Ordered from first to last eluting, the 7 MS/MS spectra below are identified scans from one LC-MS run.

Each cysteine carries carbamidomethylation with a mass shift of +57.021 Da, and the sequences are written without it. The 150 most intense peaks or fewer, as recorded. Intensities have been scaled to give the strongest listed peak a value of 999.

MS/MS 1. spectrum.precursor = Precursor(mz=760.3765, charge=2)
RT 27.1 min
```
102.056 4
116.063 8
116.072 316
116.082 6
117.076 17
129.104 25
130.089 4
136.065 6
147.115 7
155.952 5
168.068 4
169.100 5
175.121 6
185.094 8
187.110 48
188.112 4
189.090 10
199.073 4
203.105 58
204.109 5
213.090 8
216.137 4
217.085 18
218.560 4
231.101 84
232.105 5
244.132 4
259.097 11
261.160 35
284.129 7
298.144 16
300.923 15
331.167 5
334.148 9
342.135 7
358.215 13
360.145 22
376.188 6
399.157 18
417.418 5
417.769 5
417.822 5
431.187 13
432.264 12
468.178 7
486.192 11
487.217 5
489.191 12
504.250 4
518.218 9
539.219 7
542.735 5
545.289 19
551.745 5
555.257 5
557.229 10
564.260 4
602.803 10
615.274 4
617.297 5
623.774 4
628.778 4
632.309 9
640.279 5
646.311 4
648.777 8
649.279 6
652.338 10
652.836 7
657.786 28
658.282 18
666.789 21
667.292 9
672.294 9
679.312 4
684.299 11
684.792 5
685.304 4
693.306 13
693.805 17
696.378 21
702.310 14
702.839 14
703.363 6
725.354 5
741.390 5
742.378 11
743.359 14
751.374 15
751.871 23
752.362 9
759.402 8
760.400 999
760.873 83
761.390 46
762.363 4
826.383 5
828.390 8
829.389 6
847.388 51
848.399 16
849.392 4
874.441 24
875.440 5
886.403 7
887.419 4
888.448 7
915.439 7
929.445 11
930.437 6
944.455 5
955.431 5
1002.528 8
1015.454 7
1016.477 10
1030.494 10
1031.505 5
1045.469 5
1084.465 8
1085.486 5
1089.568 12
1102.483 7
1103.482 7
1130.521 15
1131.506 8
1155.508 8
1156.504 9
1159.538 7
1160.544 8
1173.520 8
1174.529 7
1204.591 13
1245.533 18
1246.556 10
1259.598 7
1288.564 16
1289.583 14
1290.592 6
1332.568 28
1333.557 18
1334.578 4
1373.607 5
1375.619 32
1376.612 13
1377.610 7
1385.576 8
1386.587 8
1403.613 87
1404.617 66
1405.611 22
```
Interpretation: DTVDSKIEQQDNK [confident]
Calculated monoisotopic mass: 1518.7162 Da
Protein match: NlpC/P60 family protein (RAK27_06755, A0AAW9JUT5)
Taxon: Carnobacterium maltaromaticum
Neutral mass: 1518.738 Da
Residues the ladder does not order: D1-T2, I7-E8
Ions assigned: 261.16 is y_2 | 129.10 is y_1-H2O | 874.44 is y_7 | 751.87 is precursor-NH3++ | 545.29 is y_9++ | 217.09 is b_2 | 298.14 is b_3-H2O | 751.37 is precursor-H2O++ | 431.19 is b_4 | 1204.59 is y_10 | 1089.57 is y_9 | 742.38 is b_7-NH3 | 189.09 is a_2 | 652.34 is y_11++ | 602.80 is y_10++ | 632.31 is y_5 | 518.22 is b_5 | 1002.53 is y_8 | 147.12 is y_1 | 1259.60 is b_11 | 888.45 is b_8 | 652.84 is y_11++ 13C | 376.19 is y_3 | 741.39 is b_7-H2O | 487.22 is y_4-NH3 | 875.44 is y_7 13C | 244.13 is y_2-NH3 | 199.07 is b_2-H2O | 504.25 is y_4 | 646.31 is b_6 | 130.09 is y_1-NH3 | 102.06 is E immonium

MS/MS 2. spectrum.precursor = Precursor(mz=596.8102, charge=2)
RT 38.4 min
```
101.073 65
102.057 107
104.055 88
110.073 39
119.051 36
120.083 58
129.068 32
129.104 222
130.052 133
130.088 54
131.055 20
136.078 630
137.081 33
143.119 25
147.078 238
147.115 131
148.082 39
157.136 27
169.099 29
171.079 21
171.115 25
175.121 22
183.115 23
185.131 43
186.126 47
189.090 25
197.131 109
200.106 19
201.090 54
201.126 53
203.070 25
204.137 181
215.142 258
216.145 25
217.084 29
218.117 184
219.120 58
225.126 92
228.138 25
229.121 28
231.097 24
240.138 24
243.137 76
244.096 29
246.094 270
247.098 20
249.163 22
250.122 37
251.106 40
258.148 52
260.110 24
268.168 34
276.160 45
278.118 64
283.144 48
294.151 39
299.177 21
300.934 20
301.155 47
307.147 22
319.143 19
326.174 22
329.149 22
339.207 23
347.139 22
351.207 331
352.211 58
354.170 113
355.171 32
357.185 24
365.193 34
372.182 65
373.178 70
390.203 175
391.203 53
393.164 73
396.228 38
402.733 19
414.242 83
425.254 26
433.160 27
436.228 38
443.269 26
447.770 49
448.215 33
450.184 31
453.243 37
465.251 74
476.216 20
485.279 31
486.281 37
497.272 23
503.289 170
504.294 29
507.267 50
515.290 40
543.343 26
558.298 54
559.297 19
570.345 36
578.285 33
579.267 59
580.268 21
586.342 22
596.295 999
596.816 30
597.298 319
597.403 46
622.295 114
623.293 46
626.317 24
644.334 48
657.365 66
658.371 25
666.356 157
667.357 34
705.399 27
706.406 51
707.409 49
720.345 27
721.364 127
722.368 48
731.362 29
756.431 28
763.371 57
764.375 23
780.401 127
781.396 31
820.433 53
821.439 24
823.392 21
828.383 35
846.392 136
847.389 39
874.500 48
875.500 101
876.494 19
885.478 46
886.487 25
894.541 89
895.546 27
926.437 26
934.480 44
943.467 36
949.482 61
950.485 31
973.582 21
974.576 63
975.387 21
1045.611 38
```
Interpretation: EIEVVDAAAM(ox)K via the M+1 peak [confident]
Calculated monoisotopic mass: 1190.5853 Da
Protein match: Bifunctional protein PyrR (pyrR, A0AAW9JTK8)
Taxon: Carnobacterium maltaromaticum
Neutral mass: 1191.606 Da (M+1 peak)
Residues the ladder does not order: E1-I2
Ions assigned: 215.14 is a_2 | 129.10 is y_1-H2O | 147.12 is y_1 | 721.36 is y_7 | 622.30 is y_6 | 354.17 is b_3-H2O | 102.06 is a_1 | 225.13 is b_2-H2O | 104.06 is M immonium | 243.14 is b_2 | 657.37 is y_7-CH4SO | 372.18 is b_3 | 949.48 is y_9 | 558.30 is y_6-CH4SO | 130.09 is y_1-NH3 | 820.43 is y_8 | 507.27 is y_5 | 722.37 is y_7 13C | 623.29 is y_6 13C | 885.48 is y_9-CH4SO | 294.15 is y_2 | 436.23 is y_4 | 453.24 is b_4-H2O | 365.19 is y_3 | 355.17 is b_3-H2O 13C | 950.49 is y_9 13C | 756.43 is y_8-CH4SO | 443.27 is y_5-CH4SO | 658.37 is y_7-CH4SO 13C | 216.15 is a_2 13C | 886.49 is y_9-CH4SO 13C | 357.19 is int VDAA | 821.44 is y_8 13C | 329.15 is int DAAA | 559.30 is y_6-CH4SO 13C

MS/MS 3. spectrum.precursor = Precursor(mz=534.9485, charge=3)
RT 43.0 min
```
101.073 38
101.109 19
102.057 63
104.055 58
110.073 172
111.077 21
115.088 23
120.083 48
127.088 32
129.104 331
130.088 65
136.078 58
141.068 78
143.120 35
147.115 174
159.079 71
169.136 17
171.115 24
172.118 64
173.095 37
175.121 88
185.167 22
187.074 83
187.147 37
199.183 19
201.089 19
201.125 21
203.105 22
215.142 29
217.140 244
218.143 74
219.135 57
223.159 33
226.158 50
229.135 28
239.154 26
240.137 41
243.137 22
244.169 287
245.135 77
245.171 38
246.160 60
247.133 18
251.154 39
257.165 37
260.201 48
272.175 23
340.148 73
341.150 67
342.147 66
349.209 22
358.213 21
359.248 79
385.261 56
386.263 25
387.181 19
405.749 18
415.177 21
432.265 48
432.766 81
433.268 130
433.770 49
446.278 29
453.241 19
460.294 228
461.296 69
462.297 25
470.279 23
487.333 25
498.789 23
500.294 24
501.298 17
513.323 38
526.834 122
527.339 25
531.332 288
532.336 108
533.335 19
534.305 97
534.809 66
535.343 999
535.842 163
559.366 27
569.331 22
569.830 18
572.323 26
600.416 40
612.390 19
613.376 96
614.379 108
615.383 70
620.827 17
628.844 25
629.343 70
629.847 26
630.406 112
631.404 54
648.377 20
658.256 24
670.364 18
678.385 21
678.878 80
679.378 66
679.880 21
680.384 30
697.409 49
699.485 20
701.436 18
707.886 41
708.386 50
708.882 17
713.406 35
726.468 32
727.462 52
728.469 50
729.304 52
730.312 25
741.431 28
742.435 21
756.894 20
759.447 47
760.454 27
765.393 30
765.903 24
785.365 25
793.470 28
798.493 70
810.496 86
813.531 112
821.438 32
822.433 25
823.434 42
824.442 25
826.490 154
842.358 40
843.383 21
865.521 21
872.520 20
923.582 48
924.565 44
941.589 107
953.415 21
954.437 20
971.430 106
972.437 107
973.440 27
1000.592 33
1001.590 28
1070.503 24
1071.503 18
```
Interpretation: ADGYGHGALEVATIAR via the M+2 peak [confident]
Calculated monoisotopic mass: 1599.8005 Da
Protein match: Alanine racemase (alr, A0AAW9JZ65)
Taxon: Carnobacterium maltaromaticum
Neutral mass: 1601.824 Da (M+2 peak)
Residues the ladder does not order: G3-G5, G7-A8
Ions assigned: 531.33 is y_5 | 460.29 is y_4 | 110.07 is H immonium | 630.41 is y_6 | 614.38 is y_6-NH3 13C | 532.34 is y_5 13C | 972.44 is b_10 13C | 971.43 is b_10 | 613.38 is y_6-NH3 | 175.12 is y_1 | 187.07 is b_2 | 359.25 is y_3 | 159.08 is a_2 | 615.38 is y_6-NH3 13C2 | 461.30 is y_4 13C | 102.06 is E immonium | 246.16 is y_2 | 136.08 is Y immonium | 631.40 is y_6 13C | 729.30 is b_8 | 708.39 is y_14++ 13C | 759.45 is y_7 | 707.89 is y_14++ | 513.32 is y_5-H2O | 257.17 is y_5-H2O++ | 1000.59 is y_10 | 765.39 is y_15++ | 1001.59 is y_10 13C | 741.43 is y_7-H2O | 229.14 is y_2-NH3 | 760.45 is y_7 13C | 973.44 is b_10 13C2 | 462.30 is y_4 13C2 | 730.31 is b_8 13C | 1070.50 is b_11 | 569.33 is y_11++ | 415.18 is int GYGH | 953.42 is b_10-H2O | 742.44 is y_7-H2O 13C | 111.08 is H immonium 13C | 756.89 is y_15-NH3++ | 533.34 is y_5 13C2 | 612.39 is y_6-H2O | 670.36 is y_13-H2O++ | 569.83 is y_11++ 13C | 1071.50 is b_11 13C | 708.88 is y_14++ 13C2

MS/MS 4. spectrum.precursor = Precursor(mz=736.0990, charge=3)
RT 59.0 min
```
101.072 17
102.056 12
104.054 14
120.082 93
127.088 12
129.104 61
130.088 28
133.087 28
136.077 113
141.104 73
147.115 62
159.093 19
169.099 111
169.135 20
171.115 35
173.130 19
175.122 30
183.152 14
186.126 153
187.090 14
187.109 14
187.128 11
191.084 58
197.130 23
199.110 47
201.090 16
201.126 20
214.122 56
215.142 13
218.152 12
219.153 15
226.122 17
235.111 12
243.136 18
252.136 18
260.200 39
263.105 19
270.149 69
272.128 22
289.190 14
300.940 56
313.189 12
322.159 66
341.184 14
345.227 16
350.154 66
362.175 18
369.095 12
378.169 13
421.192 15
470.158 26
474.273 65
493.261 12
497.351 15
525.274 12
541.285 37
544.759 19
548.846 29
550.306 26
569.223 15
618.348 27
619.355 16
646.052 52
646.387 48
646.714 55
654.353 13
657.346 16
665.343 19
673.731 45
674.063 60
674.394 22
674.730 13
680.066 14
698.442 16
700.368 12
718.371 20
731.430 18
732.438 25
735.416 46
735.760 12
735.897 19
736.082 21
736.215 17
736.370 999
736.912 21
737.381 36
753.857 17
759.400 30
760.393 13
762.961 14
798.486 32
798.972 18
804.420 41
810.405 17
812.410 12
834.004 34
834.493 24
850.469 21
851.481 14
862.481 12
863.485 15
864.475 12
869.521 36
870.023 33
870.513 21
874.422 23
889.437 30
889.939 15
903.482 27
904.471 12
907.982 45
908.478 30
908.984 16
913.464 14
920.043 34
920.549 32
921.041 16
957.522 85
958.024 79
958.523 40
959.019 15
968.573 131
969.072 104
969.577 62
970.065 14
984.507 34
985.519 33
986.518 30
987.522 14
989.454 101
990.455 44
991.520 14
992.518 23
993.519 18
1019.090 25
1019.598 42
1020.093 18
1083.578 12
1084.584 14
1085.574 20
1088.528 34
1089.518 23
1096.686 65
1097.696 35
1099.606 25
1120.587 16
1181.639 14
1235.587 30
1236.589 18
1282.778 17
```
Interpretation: APTPTAAAELSVPLLRDEILK via the M+1 peak [confident]
Calculated monoisotopic mass: 2204.2416 Da
Protein match: Exodeoxyribonuclease 7 large subunit (xseA, A0AAW9K1D2)
Taxon: Carnobacterium maltaromaticum
Neutral mass: 2205.275 Da (M+1 peak)
Residues the ladder does not order: A1-P2, L10-V12, P13-I19
Ions assigned: 968.57 is y_18++ | 169.10 is b_2 | 969.07 is y_18++ 13C | 141.10 is a_2 | 270.15 is b_3 | 1096.69 is y_9 | 147.12 is y_1 | 969.58 is y_18++ 13C2 | 129.10 is y_1-H2O | 214.12 is int AAA | 646.05 is y_18+++ | 646.39 is y_18+++ 13C | 1019.60 is y_19++ 13C | 260.20 is y_2 | 869.52 is y_16++ | 1097.70 is y_9 13C | 920.04 is y_17++ | 834.00 is y_15++ | 870.02 is y_16++ 13C | 920.55 is y_17++ 13C | 798.49 is y_14++ | 548.85 is y_9++ | 130.09 is y_1-NH3 | 1019.09 is y_19++ | 992.52 is b_11-H2O | 272.13 is int AAE | 252.14 is b_3-H2O | 1020.09 is y_19++ 13C2 | 993.52 is b_11-H2O 13C | 810.41 is b_9 | 698.44 is y_12++ | 341.18 is int PTAA | 762.96 is y_13++ | 102.06 is E immonium | 735.76 is precursor+++

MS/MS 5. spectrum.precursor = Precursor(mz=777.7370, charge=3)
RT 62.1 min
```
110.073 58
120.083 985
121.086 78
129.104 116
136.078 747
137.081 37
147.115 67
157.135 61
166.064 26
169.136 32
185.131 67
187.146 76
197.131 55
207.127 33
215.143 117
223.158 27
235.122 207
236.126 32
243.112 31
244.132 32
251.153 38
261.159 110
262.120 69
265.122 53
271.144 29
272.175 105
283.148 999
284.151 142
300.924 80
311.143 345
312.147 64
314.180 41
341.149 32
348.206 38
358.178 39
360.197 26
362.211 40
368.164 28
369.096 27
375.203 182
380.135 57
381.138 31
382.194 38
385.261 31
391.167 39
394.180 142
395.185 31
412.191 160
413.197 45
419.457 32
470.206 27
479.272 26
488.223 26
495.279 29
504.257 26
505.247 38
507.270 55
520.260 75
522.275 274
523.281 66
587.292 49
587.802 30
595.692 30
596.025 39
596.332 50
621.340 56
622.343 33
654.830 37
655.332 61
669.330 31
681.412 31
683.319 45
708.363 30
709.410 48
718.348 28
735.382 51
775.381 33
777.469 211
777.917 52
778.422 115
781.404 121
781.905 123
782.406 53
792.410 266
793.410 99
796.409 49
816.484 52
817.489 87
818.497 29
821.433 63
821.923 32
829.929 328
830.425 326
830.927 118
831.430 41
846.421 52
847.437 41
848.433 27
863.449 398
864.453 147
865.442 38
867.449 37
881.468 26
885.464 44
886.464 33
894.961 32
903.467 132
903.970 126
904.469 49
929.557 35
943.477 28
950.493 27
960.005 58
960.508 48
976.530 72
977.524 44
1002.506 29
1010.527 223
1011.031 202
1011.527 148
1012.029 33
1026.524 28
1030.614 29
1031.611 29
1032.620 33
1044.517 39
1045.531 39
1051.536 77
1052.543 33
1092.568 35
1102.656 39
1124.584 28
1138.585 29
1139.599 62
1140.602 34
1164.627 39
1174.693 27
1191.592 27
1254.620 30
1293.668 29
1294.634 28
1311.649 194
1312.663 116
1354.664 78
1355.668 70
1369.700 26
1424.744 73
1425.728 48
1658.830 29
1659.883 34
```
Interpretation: FYTLFPHIGDYIAGNVFNNK via the M+1 peak [confident]
Calculated monoisotopic mass: 2329.1532 Da
Protein match: SDR family oxidoreductase (RAK27_05815, A0AAW9K353)
Taxon: Carnobacterium maltaromaticum
Neutral mass: 2330.189 Da (M+1 peak)
Residues the ladder does not order: F1-Y2
Ions assigned: 283.15 is a_2 | 120.08 is F immonium | 136.08 is Y immonium | 863.45 is y_8 | 311.14 is b_2 | 829.93 is y_15++ | 830.43 is y_15++ 13C | 522.28 is y_4 | 792.41 is y_7 | 1010.53 is y_18++ | 235.12 is int PH | 1011.03 is y_18++ 13C | 1311.65 is y_12 | 375.20 is y_3 | 412.19 is b_3 | 1011.53 is y_18++ 13C2 | 864.45 is y_8 13C | 284.15 is a_2 13C | 394.18 is b_3-H2O | 903.47 is y_16++ | 903.97 is y_16++ 13C | 781.91 is y_14++ 13C | 781.40 is y_14++ | 830.93 is y_15++ 13C2 | 215.14 is int TL | 1312.66 is y_12 13C | 129.10 is y_1-H2O | 261.16 is y_2 | 793.41 is y_7 13C | 1354.66 is b_11 | 121.09 is F immonium 13C | 187.15 is int TL-CO | 520.26 is int PHIGD | 1424.74 is y_13 | 976.53 is y_9 | 1355.67 is b_11 13C | 262.12 is int FN | 147.12 is y_1 | 185.13 is int IA | 523.28 is y_4 13C | 312.15 is b_2 13C | 1139.60 is y_10 | 157.14 is int IA-CO | 110.07 is H immonium | 960.01 is y_17++ | 621.34 is y_5 | 197.13 is int TL-H2O | 507.27 is b_4-H2O | 265.12 is int YT | 782.41 is y_14++ 13C2 | 846.42 is y_8-NH3 | 735.38 is y_6 | 904.47 is y_16++ 13C2 | 587.29 is b_10-H2O++ | 960.51 is y_17++ 13C | 413.20 is b_3 13C | 683.32 is int PHIGDY | 831.43 is y_15++ 13C3 | 362.21 is int TLF | 358.18 is y_3-NH3 | 251.15 is int HI | 505.25 is y_4-NH3 | 348.21 is int PHI | 382.19 is int FPH | 137.08 is Y immonium 13C | 1140.60 is y_10 13C | 775.38 is y_7-NH3 | 622.34 is y_5 13C | 207.13 is int PH-CO | 1012.03 is y_18++ 13C3 | 244.13 is y_2-NH3 | 236.13 is int PH 13C | 395.19 is b_3-H2O 13C | 243.11 is int AGN | 1254.62 is y_11 | 495.28 is int LFPH | 271.14 is int GNV | 1294.63 is y_12-NH3 | 1026.52 is b_18-H2O++ | 1191.59 is b_10 | 223.16 is int HI-CO

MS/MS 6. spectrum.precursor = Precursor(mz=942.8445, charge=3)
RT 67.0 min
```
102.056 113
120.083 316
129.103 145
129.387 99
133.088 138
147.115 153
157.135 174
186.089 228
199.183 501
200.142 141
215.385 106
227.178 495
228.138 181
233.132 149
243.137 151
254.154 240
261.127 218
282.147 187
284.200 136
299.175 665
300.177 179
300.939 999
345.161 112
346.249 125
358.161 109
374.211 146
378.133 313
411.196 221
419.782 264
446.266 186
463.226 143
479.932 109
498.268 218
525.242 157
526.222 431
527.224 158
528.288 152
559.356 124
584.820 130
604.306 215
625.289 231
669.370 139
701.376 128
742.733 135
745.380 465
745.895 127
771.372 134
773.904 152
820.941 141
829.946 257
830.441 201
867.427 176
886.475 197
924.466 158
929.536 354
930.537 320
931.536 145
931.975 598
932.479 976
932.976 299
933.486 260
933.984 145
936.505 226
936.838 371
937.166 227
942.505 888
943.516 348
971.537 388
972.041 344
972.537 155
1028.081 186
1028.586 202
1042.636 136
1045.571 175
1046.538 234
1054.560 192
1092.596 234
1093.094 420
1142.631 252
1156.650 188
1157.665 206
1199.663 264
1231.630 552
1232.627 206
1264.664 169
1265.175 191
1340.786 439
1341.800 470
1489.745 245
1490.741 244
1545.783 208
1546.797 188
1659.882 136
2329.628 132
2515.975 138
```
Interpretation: QGIEDVEIGLILGSGLGELGDEVGEAKK via the M+1 peak [confident]
Calculated monoisotopic mass: 2824.4706 Da
Protein match: Purine nucleoside phosphorylase (RAK27_17435, A0AAW9K6X1)
Taxon: Carnobacterium maltaromaticum
Neutral mass: 2825.512 Da (M+1 peak)
Residues the ladder does not order: Q1-G2, D5-V6, G9-L10, G13-S14, G15-L16, G17-E18, G20-E25, A26-K27
Ions assigned: 932.48 is y_9 | 942.51 is precursor+++ | 299.18 is b_3 | 1231.63 is y_12 | 526.22 is b_5-NH3 | 1093.09 is y_22++ 13C | 971.54 is y_20++ | 936.84 is precursor-H2O+++ 13C | 972.04 is y_20++ 13C | 1199.66 is y_24++ | 933.49 is y_9 13C | 829.95 is y_17++ | 1092.60 is y_22++ | 625.29 is b_6-NH3 | 186.09 is b_2 | 937.17 is precursor-H2O+++ 13C2 | 936.51 is precursor-H2O+++ | 411.20 is b_4-NH3 | 1545.78 is y_16 | 1232.63 is y_12 13C | 1028.59 is y_21++ 13C | 830.44 is y_17++ 13C | 886.48 is y_18++ | 1054.56 is b_10 | 1546.80 is y_16 13C | 282.15 is b_3-NH3 | 1028.08 is y_21++ | 228.14 is int GLG | 300.18 is b_3 13C | 867.43 is b_8-NH3 | 1045.57 is y_10 | 527.22 is b_5-NH3 13C | 525.24 is b_5-H2O | 972.54 is y_20++ 13C2 | 147.12 is y_1 | 129.10 is y_1-H2O | 820.94 is y_17-H2O++ | 284.20 is int IGL | 771.37 is b_7 | 701.38 is y_14++ | 346.25 is y_3 | 102.06 is E immonium

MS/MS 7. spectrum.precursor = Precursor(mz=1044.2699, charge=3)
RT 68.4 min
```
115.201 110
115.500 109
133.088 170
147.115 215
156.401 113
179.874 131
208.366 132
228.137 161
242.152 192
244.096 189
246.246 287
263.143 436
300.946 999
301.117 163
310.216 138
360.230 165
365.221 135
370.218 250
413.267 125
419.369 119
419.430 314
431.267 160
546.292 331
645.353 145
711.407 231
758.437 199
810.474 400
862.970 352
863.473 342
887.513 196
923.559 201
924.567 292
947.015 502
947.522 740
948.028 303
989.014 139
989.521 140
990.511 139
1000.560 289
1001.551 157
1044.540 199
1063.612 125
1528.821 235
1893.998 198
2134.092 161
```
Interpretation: LQQIEVVILTVPAPVAQETVNQLVDANVK via the M+2 peak [confident]
Calculated monoisotopic mass: 3127.7493 Da
Protein match: Redox-sensing transcriptional repressor Rex (rex, A0AAW9JT97)
Taxon: Carnobacterium maltaromaticum
Neutral mass: 3129.788 Da (M+2 peak)
Residues the ladder does not order: L1-Q2, I4-V6, L9-V11, P12-A13, P14-V15, A16-V20, N21-Q22, N27-V28
Ions assigned: 947.52 is y_18++ 13C | 947.02 is y_18++ | 810.47 is b_7 | 862.97 is y_16++ | 863.47 is y_16++ 13C | 546.29 is y_5 | 948.03 is y_18++ 13C2 | 924.57 is b_8 13C | 1000.56 is y_9 | 370.22 is b_3 | 1528.82 is y_14 | 711.41 is b_6 | 147.12 is y_1 | 923.56 is b_8 | 758.44 is y_7 | 242.15 is b_2 | 360.23 is y_3 | 301.12 is int DAN | 431.27 is y_4 | 645.35 is y_6 | 365.22 is int VPAP

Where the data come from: Experimental condition: material: bacterial cells; medium: meat simulation medium; time: exponential growth phase. Cleavage enzyme: trypsin. Spectra from Q Exactive HF-X, fragmentation method HCD.